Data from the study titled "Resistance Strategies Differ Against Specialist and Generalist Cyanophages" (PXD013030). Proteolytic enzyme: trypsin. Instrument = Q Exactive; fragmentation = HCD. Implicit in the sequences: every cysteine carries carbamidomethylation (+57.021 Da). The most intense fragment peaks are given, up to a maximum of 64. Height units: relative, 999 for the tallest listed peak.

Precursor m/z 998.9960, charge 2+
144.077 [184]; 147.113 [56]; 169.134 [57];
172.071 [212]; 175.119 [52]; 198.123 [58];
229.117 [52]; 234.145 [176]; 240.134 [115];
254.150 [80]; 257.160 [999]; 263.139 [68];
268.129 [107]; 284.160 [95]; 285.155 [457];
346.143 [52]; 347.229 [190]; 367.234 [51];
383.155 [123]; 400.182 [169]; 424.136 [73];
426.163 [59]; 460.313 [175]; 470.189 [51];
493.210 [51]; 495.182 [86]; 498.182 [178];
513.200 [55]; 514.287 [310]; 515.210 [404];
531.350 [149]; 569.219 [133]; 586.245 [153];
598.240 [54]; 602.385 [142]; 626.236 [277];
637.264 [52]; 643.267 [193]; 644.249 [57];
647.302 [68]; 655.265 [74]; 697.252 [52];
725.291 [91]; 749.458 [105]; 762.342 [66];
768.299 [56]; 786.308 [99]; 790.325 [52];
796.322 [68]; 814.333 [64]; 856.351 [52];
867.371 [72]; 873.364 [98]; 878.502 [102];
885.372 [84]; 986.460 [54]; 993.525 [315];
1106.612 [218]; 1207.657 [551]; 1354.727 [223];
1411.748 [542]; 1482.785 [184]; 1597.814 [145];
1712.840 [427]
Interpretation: not identified